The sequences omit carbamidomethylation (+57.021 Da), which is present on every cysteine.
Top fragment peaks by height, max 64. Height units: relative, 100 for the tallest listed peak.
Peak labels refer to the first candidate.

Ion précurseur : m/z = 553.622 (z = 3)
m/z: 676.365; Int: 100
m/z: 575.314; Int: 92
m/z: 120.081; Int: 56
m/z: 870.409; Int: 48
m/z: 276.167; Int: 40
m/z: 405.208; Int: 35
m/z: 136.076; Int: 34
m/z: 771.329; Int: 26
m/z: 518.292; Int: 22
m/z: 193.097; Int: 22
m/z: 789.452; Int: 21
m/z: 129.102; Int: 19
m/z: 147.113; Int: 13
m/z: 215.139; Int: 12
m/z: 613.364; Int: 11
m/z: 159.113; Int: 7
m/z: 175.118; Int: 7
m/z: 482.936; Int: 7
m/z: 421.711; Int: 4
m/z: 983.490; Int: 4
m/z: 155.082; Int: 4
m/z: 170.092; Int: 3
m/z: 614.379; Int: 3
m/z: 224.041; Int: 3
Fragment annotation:
y_1 175.118
y_2 276.167
y_3 405.208
y_4 518.292
y_5 575.314
y_6 676.365
y_7 789.452
b_7 771.329
b_8 870.409
b_9 983.490
a_2 193.097
int. LT 215.139
imm. Y 136.076
Candidates:
1. GYNLHDAVLTGIETR (50%)
2. GYNLHDAVLTGLETR (50%)
Mass alone cannot separate the I and L versions.

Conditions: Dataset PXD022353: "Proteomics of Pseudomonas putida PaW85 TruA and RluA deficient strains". This one is from Pseudomonas putida KT2440. The enzyme used for digestion was trypsin. Instrument = LTQ Orbitrap XL.